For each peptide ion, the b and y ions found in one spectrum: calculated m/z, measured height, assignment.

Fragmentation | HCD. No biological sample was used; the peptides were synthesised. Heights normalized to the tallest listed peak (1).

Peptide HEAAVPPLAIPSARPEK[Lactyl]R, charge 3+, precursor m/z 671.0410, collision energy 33
x = 175.119 | h = 0.060 | id = y1
x = 267.109 | h = 0.281 | id = b2
x = 303.156 | h = 0.016 | id = b6(2+)
x = 338.146 | h = 0.076 | id = b3
x = 375.235 | h = 0.083 | id = y2
x = 409.183 | h = 0.199 | id = b4
x = 508.251 | h = 0.172 | id = b5
x = 598.841 | h = 0.018 | id = y10(2+)
x = 601.330 | h = 0.022 | id = y4
x = 703.909 | h = 0.078 | id = y12(2+)
x = 752.436 | h = 1.000 | id = y13(2+)
x = 801.970 | h = 0.092 | id = y14(2+)
x = 837.489 | h = 0.109 | id = y15(2+)
x = 873.007 | h = 0.332 | id = y16(2+)
x = 937.528 | h = 0.193 | id = y17(2+)
x = 1012.553 | h = 0.046 | id = y8
x = 1406.811 | h = 0.022 | id = y12
x = 1503.864 | h = 0.017 | id = y13

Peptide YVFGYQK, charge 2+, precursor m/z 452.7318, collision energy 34
x = 147.113 | h = 0.256 | id = y1
x = 263.139 | h = 0.196 | id = b2
x = 275.171 | h = 0.259 | id = y2
x = 321.666 | h = 0.023 | id = y5(2+)
x = 438.235 | h = 0.196 | id = y3
x = 495.256 | h = 0.414 | id = y4
x = 642.325 | h = 1.000 | id = y5
x = 741.393 | h = 0.198 | id = y6

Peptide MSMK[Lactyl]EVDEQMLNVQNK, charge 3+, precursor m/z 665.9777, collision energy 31
x = 147.113 | h = 0.161 | id = y1
x = 195.111 | h = 0.009 | id = y3(2+)
x = 219.080 | h = 0.151 | id = b2
x = 261.156 | h = 0.700 | id = y2
x = 275.622 | h = 0.006 | id = b4(2+)
x = 301.666 | h = 0.008 | id = y5(2+)
x = 340.143 | h = 0.054 | id = b5(2+)
x = 350.120 | h = 0.044 | id = b3
x = 358.208 | h = 0.036 | id = y6(2+)
x = 389.214 | h = 0.367 | id = y3
x = 389.677 | h = 0.014 | id = b6(2+)
x = 423.729 | h = 0.034 | id = y7(2+)
x = 447.191 | h = 0.044 | id = b7(2+)
x = 487.758 | h = 0.011 | id = y8(2+)
x = 488.283 | h = 0.436 | id = y4
x = 511.712 | h = 0.029 | id = b8(2+)
x = 550.236 | h = 0.344 | id = b4
x = 575.741 | h = 0.012 | id = b9(2+)
x = 602.326 | h = 1.000 | id = y5
x = 609.793 | h = 0.009 | id = y10(2+)
x = 641.262 | h = 0.024 | id = b10(2+)
x = 679.279 | h = 0.466 | id = b5
x = 715.410 | h = 0.990 | id = y6
x = 778.347 | h = 0.317 | id = b6
x = 804.359 | h = 0.017 | id = b13(2+)
x = 846.450 | h = 0.570 | id = y7
x = 893.374 | h = 0.259 | id = b7
x = 925.410 | h = 0.013 | id = b15(2+)
x = 974.509 | h = 0.097 | id = y8
x = 1022.417 | h = 0.085 | id = b8
x = 1103.551 | h = 0.040 | id = y9
x = 1150.475 | h = 0.196 | id = b9
x = 1218.578 | h = 0.034 | id = y10
x = 1281.516 | h = 0.029 | id = b10
x = 1317.647 | h = 0.004 | id = y11
x = 1394.600 | h = 0.006 | id = b11
x = 1607.711 | h = 0.006 | id = b13

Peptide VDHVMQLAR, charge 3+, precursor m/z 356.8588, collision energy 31
x = 175.119 | h = 1.000 | id = y1
x = 176.584 | h = 0.019 | id = b3(2+)
x = 180.124 | h = 0.053 | id = y3(2+)
x = 215.103 | h = 0.016 | id = b2
x = 226.119 | h = 0.135 | id = b4(2+)
x = 246.156 | h = 0.625 | id = y2
x = 291.639 | h = 0.017 | id = b5(2+)
x = 352.162 | h = 0.633 | id = b3
x = 359.207 | h = 0.012 | id = y6(2+)
x = 359.240 | h = 0.769 | id = y3
x = 412.210 | h = 0.059 | id = b7(2+)
x = 427.737 | h = 0.160 | id = y7(2+)
x = 451.230 | h = 0.371 | id = b4
x = 485.250 | h = 0.337 | id = y8(2+)
x = 487.299 | h = 0.416 | id = y4
x = 582.270 | h = 0.155 | id = b5
x = 618.339 | h = 0.173 | id = y5
x = 710.329 | h = 0.064 | id = b6
x = 717.408 | h = 0.251 | id = y6

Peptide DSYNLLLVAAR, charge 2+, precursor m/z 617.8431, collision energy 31
x = 175.119 | h = 1.000 | id = y1
x = 203.066 | h = 0.149 | id = b2
x = 246.156 | h = 0.184 | id = y2
x = 317.193 | h = 0.388 | id = y3
x = 366.130 | h = 0.094 | id = b3
x = 416.262 | h = 0.336 | id = y4
x = 435.282 | h = 0.005 | id = y8(2+)
x = 480.173 | h = 0.068 | id = b4
x = 529.346 | h = 0.753 | id = y5
x = 560.330 | h = 0.011 | id = y10(2+)
x = 642.430 | h = 0.816 | id = y6
x = 706.341 | h = 0.108 | id = b6
x = 755.514 | h = 0.330 | id = y7
x = 869.557 | h = 0.475 | id = y8
x = 918.493 | h = 0.048 | id = b8
x = 1032.620 | h = 0.083 | id = y9

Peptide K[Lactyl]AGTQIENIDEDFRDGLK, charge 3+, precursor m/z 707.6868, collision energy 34
x = 147.113 | h = 0.328 | id = y1
x = 260.197 | h = 0.053 | id = y2
x = 272.160 | h = 0.462 | id = b2
x = 317.218 | h = 0.314 | id = y3
x = 329.182 | h = 0.429 | id = b3
x = 368.211 | h = 0.086 | id = y6(2+)
x = 400.711 | h = 0.022 | id = b7(2+)
x = 425.725 | h = 0.028 | id = y7(2+)
x = 430.230 | h = 0.099 | id = b4
x = 432.245 | h = 0.114 | id = y4
x = 490.246 | h = 0.061 | id = y8(2+)
x = 514.275 | h = 0.035 | id = b9(2+)
x = 547.759 | h = 0.064 | id = y9(2+)
x = 558.288 | h = 0.250 | id = b5
x = 588.346 | h = 0.111 | id = y5
x = 604.301 | h = 0.060 | id = y10(2+)
x = 661.323 | h = 0.135 | id = y11(2+)
x = 671.372 | h = 0.125 | id = b6
x = 725.844 | h = 0.140 | id = y12(2+)
x = 735.415 | h = 0.682 | id = y6
x = 782.386 | h = 0.196 | id = y13(2+)
x = 800.415 | h = 0.065 | id = b7
x = 846.415 | h = 0.066 | id = y14(2+)
x = 850.442 | h = 0.235 | id = y7
x = 896.939 | h = 0.036 | id = y15(2+)
x = 914.458 | h = 0.089 | id = b8
x = 925.450 | h = 0.291 | id = y16(2+)
x = 960.969 | h = 0.137 | id = y17(2+)
x = 979.484 | h = 0.413 | id = y8
x = 1094.511 | h = 1.000 | id = y9
x = 1207.595 | h = 0.262 | id = y10
x = 1321.638 | h = 0.396 | id = y11
x = 1450.681 | h = 0.454 | id = y12
x = 1563.765 | h = 0.140 | id = y13

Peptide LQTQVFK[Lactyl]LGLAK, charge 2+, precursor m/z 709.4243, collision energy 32
x = 147.113 | h = 1.000 | id = y1
x = 218.150 | h = 0.289 | id = y2
x = 242.150 | h = 0.947 | id = b2
x = 331.234 | h = 0.050 | id = y3
x = 343.198 | h = 0.251 | id = b3
x = 388.255 | h = 0.409 | id = y4
x = 424.766 | h = 0.049 | id = y7(2+)
x = 471.256 | h = 0.027 | id = b4
x = 501.340 | h = 0.351 | id = y5
x = 538.329 | h = 0.025 | id = y9(2+)
x = 544.311 | h = 0.005 | id = b9(2+)
x = 570.325 | h = 0.027 | id = b5
x = 636.372 | h = 0.012 | id = b11(2+)
x = 652.882 | h = 0.019 | id = y11(2+)
x = 701.456 | h = 0.248 | id = y6
x = 717.393 | h = 0.022 | id = b6
x = 848.524 | h = 0.699 | id = y7
x = 947.592 | h = 0.520 | id = y8
x = 1030.593 | h = 0.004 | id = b8
x = 1075.651 | h = 0.148 | id = y9
x = 1087.615 | h = 0.007 | id = b9
x = 1176.699 | h = 0.733 | id = y10
x = 1200.699 | h = 0.004 | id = b10